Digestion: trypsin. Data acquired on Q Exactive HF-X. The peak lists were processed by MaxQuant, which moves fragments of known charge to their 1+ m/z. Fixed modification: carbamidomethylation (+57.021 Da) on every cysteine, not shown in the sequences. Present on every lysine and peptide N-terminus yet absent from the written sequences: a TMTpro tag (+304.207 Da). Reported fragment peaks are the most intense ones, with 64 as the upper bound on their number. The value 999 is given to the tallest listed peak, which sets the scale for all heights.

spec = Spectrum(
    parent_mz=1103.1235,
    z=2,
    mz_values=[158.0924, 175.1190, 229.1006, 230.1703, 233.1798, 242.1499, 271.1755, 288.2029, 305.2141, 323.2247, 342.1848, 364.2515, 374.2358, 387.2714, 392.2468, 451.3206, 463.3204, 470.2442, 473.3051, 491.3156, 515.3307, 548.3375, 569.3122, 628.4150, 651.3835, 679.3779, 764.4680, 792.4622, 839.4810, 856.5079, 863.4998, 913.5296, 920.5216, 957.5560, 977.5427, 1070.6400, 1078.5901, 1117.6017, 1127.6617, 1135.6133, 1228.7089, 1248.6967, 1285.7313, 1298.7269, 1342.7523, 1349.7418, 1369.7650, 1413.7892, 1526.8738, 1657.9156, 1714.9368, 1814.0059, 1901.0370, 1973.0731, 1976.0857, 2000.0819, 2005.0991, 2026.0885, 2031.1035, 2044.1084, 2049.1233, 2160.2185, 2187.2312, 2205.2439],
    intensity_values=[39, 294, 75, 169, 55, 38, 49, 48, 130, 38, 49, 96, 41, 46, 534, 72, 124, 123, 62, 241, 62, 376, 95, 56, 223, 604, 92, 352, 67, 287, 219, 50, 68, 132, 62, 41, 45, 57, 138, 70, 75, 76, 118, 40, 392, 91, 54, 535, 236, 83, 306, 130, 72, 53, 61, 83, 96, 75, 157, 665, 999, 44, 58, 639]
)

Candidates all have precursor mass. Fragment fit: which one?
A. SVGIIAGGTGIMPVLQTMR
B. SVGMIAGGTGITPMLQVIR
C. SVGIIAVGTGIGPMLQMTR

Answer: B
How many b and y ions does each candidate match? 8 for A, 29 for B and 8 for C.

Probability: 99%
Fragment annotation: y1-17 (158.09) | y1 (175.12) | PM internal (229.10) | LQ internal (242.15) | y2-17 (271.18) | y2 (288.20) | whole tag (305.21) | PML internal (342.18) | a1 (364.25) | y3 (387.27) | b1 (392.25) | a2 (463.32) | PMLQ internal (470.24) | b2-18 (473.31) | b2 (491.32) | y4 (515.33) | b3 (548.34) | PMLQV internal (569.31) | y5 (628.42) | a4 (651.38) | b4 (679.38) | a5 (764.47) | b5 (792.46) | y7-17 (839.48) | y7 (856.51) | b6 (863.50) | b7 (920.52) | y8 (957.56) | b8 (977.54) | y9 (1070.64) | b9 (1078.59) | b10-18 (1117.60) | y10 (1127.66) | b10 (1135.61) | y11 (1228.71) | b11 (1248.70) | y12 (1285.73) | y13 (1342.75) | b12 (1349.74) | y14 (1413.79) | y15 (1526.87) | y16 (1657.92) | y17 (1714.94) | y18 (1814.01) | b17-17 (1901.04) | parent (2205.24)